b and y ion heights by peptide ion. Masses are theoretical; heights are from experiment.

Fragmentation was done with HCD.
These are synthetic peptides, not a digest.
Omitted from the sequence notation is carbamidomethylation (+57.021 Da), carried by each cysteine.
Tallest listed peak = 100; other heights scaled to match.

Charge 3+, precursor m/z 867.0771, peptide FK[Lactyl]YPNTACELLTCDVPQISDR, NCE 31
m/z 175.119 (I 42) "y1"
m/z 256.131 (I 1) "b3++"
m/z 290.146 (I 8) "y2"
m/z 348.192 (I 38) "b2"
m/z 358.190 (I 27) "y6++"
m/z 377.178 (I 36) "y3"
m/z 412.203 (I 9) "b6++"
m/z 447.721 (I 13) "b7++"
m/z 490.262 (I 15) "y4"
m/z 511.255 (I 30) "b3"
m/z 618.321 (I 7) "y5"
m/z 708.861 (I 2) "y12++"
m/z 715.373 (I 100) "y6"
m/z 722.351 (I 9) "b5"
m/z 814.442 (I 20) "y7"
m/z 853.398 (I 7) "y14++"
m/z 893.395 (I 1) "b14++"
m/z 894.436 (I 17) "b7"
m/z 929.469 (I 14) "y8"
m/z 939.440 (I 2) "y16++"
m/z 1226.578 (I 2) "y20++"
m/z 1409.677 (I 1) "b11"
m/z 1510.725 (I 1) "b12"
m/z 1981.903 (I 1) "b16"

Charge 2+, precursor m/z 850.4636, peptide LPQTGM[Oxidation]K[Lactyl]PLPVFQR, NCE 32
m/z 175.119 (I 80) "y1"
m/z 211.144 (I 26) "b2"
m/z 303.178 (I 23) "y2"
m/z 339.203 (I 12) "b3"
m/z 440.250 (I 16) "b4"
m/z 450.246 (I 28) "y3"
m/z 471.242 (I 9) "b8++"
m/z 497.272 (I 4) "b5"
m/z 549.314 (I 5) "y4"
m/z 644.307 (I 13) "b6"
m/z 646.367 (I 68) "y5"
m/z 759.451 (I 4) "y6"
m/z 793.922 (I 56) "y13++"
m/z 844.423 (I 14) "b7"
m/z 856.504 (I 100) "y7"
m/z 1054.560 (I 8) "b9"
m/z 1056.620 (I 12) "y8"
m/z 1151.613 (I 1) "b10"
m/z 1203.655 (I 9) "y9"
m/z 1260.677 (I 31) "y10"
m/z 1361.725 (I 36) "y11"
m/z 1397.750 (I 6) "b12"
m/z 1489.783 (I 7) "y12"

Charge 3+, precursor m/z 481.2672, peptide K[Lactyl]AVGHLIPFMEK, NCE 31
m/z 147.113 (I 47) "y1"
m/z 272.160 (I 20) "b2"
m/z 276.155 (I 28) "y2"
m/z 277.636 (I 2) "y4++"
m/z 283.158 (I 60) "b5++"
m/z 326.162 (I 72) "y5++"
m/z 339.700 (I 50) "b6++"
m/z 371.229 (I 15) "b3"
m/z 407.196 (I 36) "y3"
m/z 428.250 (I 23) "b4"
m/z 439.246 (I 1) "y7++"
m/z 444.769 (I 3) "b8++"
m/z 507.776 (I 11) "y8++"
m/z 518.303 (I 7) "b9++"
m/z 554.264 (I 28) "y4"
m/z 565.309 (I 72) "b5"
m/z 585.821 (I 20) "y10++"
m/z 621.339 (I 9) "y11++"
m/z 651.317 (I 100) "y5"
m/z 678.393 (I 38) "b6"
m/z 764.401 (I 23) "y6"
m/z 877.485 (I 9) "y7"
m/z 1035.599 (I 6) "b9"
m/z 1071.566 (I 5) "y9"

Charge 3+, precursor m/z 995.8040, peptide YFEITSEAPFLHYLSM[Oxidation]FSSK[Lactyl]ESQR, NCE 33
m/z 175.119 (I 15) "y1"
m/z 303.178 (I 5) "y2"
m/z 311.139 (I 100) "b2"
m/z 390.210 (I 19) "y3"
m/z 440.182 (I 69) "b3"
m/z 519.252 (I 9) "y4"
m/z 553.266 (I 6) "b4"
m/z 654.313 (I 3) "b5"
m/z 719.368 (I 7) "y5"
m/z 806.400 (I 17) "y6"
m/z 844.391 (I 9) "y13++"
m/z 893.432 (I 22) "y7"
m/z 900.933 (I 4) "y14++"
m/z 974.467 (I 2) "y15++"
m/z 1022.993 (I 13) "y16++"
m/z 1040.501 (I 21) "y8"
m/z 1058.512 (I 9) "y17++"
m/z 1123.033 (I 3) "y18++"
m/z 1166.549 (I 5) "y19++"
m/z 1187.536 (I 6) "y9"
m/z 1217.073 (I 7) "y20++"
m/z 1234.080 (I 4) "b20++"
m/z 1274.568 (I 25) "y10"
m/z 1298.630 (I 3) "b11"
m/z 1387.652 (I 13) "y11"
m/z 1550.716 (I 14) "y12"
m/z 1687.774 (I 7) "y13"

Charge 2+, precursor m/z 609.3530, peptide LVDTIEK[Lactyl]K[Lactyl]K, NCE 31
m/z 147.113 (I 40) "y1"
m/z 213.160 (I 77) "b2"
m/z 328.187 (I 11) "b3"
m/z 347.229 (I 16) "y2"
m/z 429.234 (I 16) "b4"
m/z 547.345 (I 14) "y3"
m/z 671.361 (I 2) "b6"
m/z 676.388 (I 24) "y4"
m/z 789.472 (I 12) "y5"
m/z 890.519 (I 19) "y6"
m/z 1005.546 (I 100) "y7"
m/z 1104.615 (I 14) "y8"

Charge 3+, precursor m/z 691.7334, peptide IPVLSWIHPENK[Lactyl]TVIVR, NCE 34
m/z 175.119 (I 34) "y1"
m/z 211.144 (I 29) "b2"
m/z 274.187 (I 10) "y2"
m/z 310.213 (I 18) "b3"
m/z 423.297 (I 5) "b4"
m/z 486.340 (I 4) "y4"
m/z 564.325 (I 11) "y9++"
m/z 587.388 (I 7) "y5"
m/z 632.854 (I 25) "y10++"
m/z 689.396 (I 4) "y11++"
m/z 696.408 (I 9) "b6"
m/z 782.436 (I 13) "y12++"
m/z 787.504 (I 3) "y6"
m/z 825.952 (I 21) "y13++"
m/z 882.494 (I 47) "y14++"
m/z 901.547 (I 12) "y7"
m/z 932.028 (I 21) "y15++"
m/z 980.554 (I 12) "y16++"
m/z 1030.589 (I 7) "y8"
m/z 1127.642 (I 100) "y9"
m/z 1264.701 (I 33) "y10"
m/z 1377.785 (I 5) "y11"

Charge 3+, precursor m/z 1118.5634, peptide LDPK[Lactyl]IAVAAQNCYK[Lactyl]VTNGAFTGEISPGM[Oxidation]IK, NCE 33
m/z 147.113 (I 46) "y1"
m/z 229.118 (I 26) "b2"
m/z 526.287 (I 38) "b4"
m/z 561.307 (I 88) "y5"
m/z 639.371 (I 41) "b5"
m/z 648.339 (I 100) "y6"
m/z 710.408 (I 55) "b6"
m/z 761.423 (I 22) "y7"
m/z 809.477 (I 53) "b7"
m/z 880.514 (I 33) "b8"
m/z 947.487 (I 49) "y9"
m/z 1195.603 (I 32) "y11"

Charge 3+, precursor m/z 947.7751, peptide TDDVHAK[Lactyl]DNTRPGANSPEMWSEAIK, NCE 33
m/z 147.113 (I 59) "y1"
m/z 217.082 (I 24) "b2"
m/z 260.197 (I 33) "y2"
m/z 331.234 (I 33) "y3"
m/z 332.109 (I 77) "b3"
m/z 431.177 (I 8) "b4"
m/z 460.277 (I 7) "y4"
m/z 547.309 (I 20) "y5"
m/z 568.236 (I 51) "b5"
m/z 639.273 (I 42) "b6"
m/z 663.308 (I 8) "b11++"
m/z 733.388 (I 6) "y6"
m/z 758.859 (I 6) "y14++"
m/z 832.885 (I 12) "b15++"
m/z 839.389 (I 19) "b7"
m/z 864.428 (I 5) "y7"
m/z 876.401 (I 28) "b16++"
m/z 944.455 (I 12) "y17++"
m/z 954.416 (I 12) "b8"
m/z 989.448 (I 50) "b18++"
m/z 993.471 (I 5) "y8"
m/z 1001.968 (I 18) "y18++"
m/z 1054.969 (I 41) "b19++"
m/z 1068.459 (I 8) "b9"
m/z 1090.524 (I 12) "y9"
m/z 1102.026 (I 44) "y19++"
m/z 1137.545 (I 100) "y20++"
m/z 1148.008 (I 17) "b20++"
m/z 1169.507 (I 5) "b10"
m/z 1191.524 (I 10) "b21++"
m/z 1206.074 (I 33) "y21++"
m/z 1256.046 (I 8) "b22++"
m/z 1291.564 (I 23) "b23++"
m/z 1325.608 (I 15) "b11"
m/z 1516.710 (I 16) "y14"

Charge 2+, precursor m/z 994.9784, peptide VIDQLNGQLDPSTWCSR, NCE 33
m/z 175.119 (I 13) "y1"
m/z 213.160 (I 15) "b2"
m/z 456.245 (I 9) "b4"
m/z 893.393 (I 100) "y7"
m/z 1008.420 (I 20) "y8"
m/z 1121.504 (I 11) "y9"
m/z 1306.584 (I 20) "y11"
m/z 1420.627 (I 20) "y12"

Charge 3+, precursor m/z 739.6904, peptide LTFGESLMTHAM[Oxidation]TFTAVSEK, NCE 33
m/z 147.113 (I 41) "y1"
m/z 215.139 (I 70) "b2"
m/z 276.155 (I 22) "y2"
m/z 363.187 (I 100) "y3"
m/z 419.229 (I 3) "b4"
m/z 462.256 (I 31) "y4"
m/z 533.293 (I 19) "y5"
m/z 619.298 (I 26) "y11++"
m/z 634.341 (I 19) "y6"
m/z 669.822 (I 25) "y12++"
m/z 735.342 (I 13) "y13++"
m/z 781.409 (I 19) "y7"
m/z 791.884 (I 16) "y14++"
m/z 835.400 (I 37) "y15++"
m/z 878.408 (I 4) "b16++"
m/z 882.457 (I 17) "y8"
m/z 899.921 (I 15) "y16++"
m/z 928.432 (I 80) "y17++"
m/z 971.458 (I 8) "b18++"
m/z 1001.966 (I 42) "y18++"
m/z 1029.492 (I 18) "y9"
m/z 1052.490 (I 13) "y19++"
m/z 1100.529 (I 39) "y10"
m/z 1237.588 (I 23) "y11"
m/z 1338.636 (I 21) "y12"
m/z 1469.676 (I 10) "y13"

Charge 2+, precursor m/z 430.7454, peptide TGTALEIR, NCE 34
m/z 159.076 (I 16) "b2"
m/z 175.119 (I 100) "y1"
m/z 260.124 (I 3) "b3"
m/z 288.203 (I 36) "y2"
m/z 301.187 (I 2) "y5++"
m/z 417.246 (I 20) "y3"
m/z 530.330 (I 32) "y4"
m/z 601.367 (I 26) "y5"
m/z 702.414 (I 10) "y6"
m/z 759.436 (I 12) "y7"